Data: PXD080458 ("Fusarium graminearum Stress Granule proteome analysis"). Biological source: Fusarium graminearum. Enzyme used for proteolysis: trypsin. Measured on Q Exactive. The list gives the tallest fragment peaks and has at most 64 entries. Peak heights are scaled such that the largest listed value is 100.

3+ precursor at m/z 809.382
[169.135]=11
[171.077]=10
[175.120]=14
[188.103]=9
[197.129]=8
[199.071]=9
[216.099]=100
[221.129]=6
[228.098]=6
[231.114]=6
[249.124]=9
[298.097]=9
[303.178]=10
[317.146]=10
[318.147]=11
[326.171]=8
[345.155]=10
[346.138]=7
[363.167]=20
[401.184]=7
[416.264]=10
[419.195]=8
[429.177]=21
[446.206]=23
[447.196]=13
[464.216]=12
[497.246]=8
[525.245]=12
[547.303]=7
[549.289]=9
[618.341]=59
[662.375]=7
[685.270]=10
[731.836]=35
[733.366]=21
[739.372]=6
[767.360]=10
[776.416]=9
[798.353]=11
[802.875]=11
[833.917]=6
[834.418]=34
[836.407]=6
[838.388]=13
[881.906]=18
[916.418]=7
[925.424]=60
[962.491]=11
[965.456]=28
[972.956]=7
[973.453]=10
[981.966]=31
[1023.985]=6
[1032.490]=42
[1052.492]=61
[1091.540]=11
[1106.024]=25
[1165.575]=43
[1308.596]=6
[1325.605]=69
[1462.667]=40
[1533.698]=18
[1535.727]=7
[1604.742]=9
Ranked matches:
- TNFTISSAAAHC(+57.02)LSMTDAMIQR | 0.99
Mods: carbamidomethylation on C12 | Calculated mass: 2425.1188 Da | Matched intensity: 81% | Bonds covered: 20 of 21
Fragment ions:
y1	175.120
y2	303.178
y3	416.264
y4	547.303
y5	618.341
y6	733.366
y7	834.418
y8	965.456
y9	1052.492
y10	1165.575
y11	1325.605
y12	1462.667
y12²⁺	731.836
y13	1533.698
y13²⁺	767.360
y14	1604.742
y14²⁺	802.875
y15²⁺	838.388
y16²⁺	881.906
y17²⁺	925.424
y18²⁺	981.966
y19²⁺	1032.490
y20²⁺	1106.024
b2	216.099
b3	363.167
b4	464.216
y17-H2O²⁺	916.418
y18-H2O²⁺	972.956
y18-NH3²⁺	973.453
y19-NH3²⁺	1023.985
b2-NH3	199.071
b3-H2O	345.155
b3-NH3	346.138
b4-H2O	446.206
a2	188.103
int(FT-CO)	221.129
int(FT-H2O)	231.114
int(FT)	249.124
int(HC(+57.02))	298.097
int(SSAA)	317.146